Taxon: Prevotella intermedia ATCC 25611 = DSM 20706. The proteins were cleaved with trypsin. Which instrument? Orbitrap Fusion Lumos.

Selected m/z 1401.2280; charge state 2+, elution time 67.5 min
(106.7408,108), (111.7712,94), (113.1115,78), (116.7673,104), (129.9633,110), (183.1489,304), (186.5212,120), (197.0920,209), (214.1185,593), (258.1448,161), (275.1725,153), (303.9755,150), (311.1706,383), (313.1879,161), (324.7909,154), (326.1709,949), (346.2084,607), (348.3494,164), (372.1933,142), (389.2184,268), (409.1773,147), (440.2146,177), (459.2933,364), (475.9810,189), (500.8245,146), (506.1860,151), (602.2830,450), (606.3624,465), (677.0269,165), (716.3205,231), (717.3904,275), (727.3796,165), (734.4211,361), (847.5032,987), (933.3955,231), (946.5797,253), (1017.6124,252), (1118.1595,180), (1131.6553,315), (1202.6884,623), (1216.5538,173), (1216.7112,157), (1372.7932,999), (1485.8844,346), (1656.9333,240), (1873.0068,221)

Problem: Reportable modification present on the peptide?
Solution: No, there is none to report.

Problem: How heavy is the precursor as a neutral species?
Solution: The m/z less the proton mass (1.00728), all multiplied by 2, is 2800.441 Da.

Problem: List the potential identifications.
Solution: VNPIDFENSEGNLGIANAVLQFLAQK (prob. 0.99)

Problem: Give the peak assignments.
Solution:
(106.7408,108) [unknown], (111.7712,94) [unknown], (113.1115,78) [unknown], (116.7673,104) [unknown], (129.9633,110) [unknown], (183.1489,304) [unknown], (186.5212,120) [unknown], (197.0920,209) [b(2)-NH3], (214.1185,593) [b(2)], (258.1448,161) [y(2)-NH3], (275.1725,153) [y(2)], (303.9755,150) [unknown], (311.1706,383) [b(3)], (313.1879,161) [int LAQ], (324.7909,154) [unknown], (326.1709,949) [int PID], (346.2084,607) [y(3)], (348.3494,164) [unknown], (372.1933,142) [unknown], (389.2184,268) [int LQF], (409.1773,147) [unknown], (440.2146,177) [int NPID], (459.2933,364) [y(4)], (475.9810,189) [unknown], (500.8245,146) [unknown], (506.1860,151) [int DFEN], (602.2830,450) [int PIDFE], (606.3624,465) [y(5)], (677.0269,165) [unknown], (716.3205,231) [int PIDFEN], (717.3904,275) [y(6)-NH3], (727.3796,165) [unknown], (734.4211,361) [y(6)], (847.5032,987) [y(7)], (933.3955,231) [unknown], (946.5797,253) [y(8)], (1017.6124,252) [y(9)], (1118.1595,180) [unknown], (1131.6553,315) [y(10)], (1202.6884,623) [y(11)], (1216.5538,173) [unknown], (1216.7112,157) [unknown], (1372.7932,999) [y(13)], (1485.8844,346) [y(14)], (1656.9333,240) [y(16)], (1873.0068,221) [y(18)]

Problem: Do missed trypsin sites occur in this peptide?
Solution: Zero missed sites.

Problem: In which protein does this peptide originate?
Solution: Adenylosuccinate lyase (CUB97_03090, A0A2M8M802), residues 302 to 327 (other genes whose proteins hold it: 7).

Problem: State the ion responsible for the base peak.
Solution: At m/z 1372.7932 the ion is y(13), which denotes the last 13 residues (GIANAVLQFLAQK), charge 1+.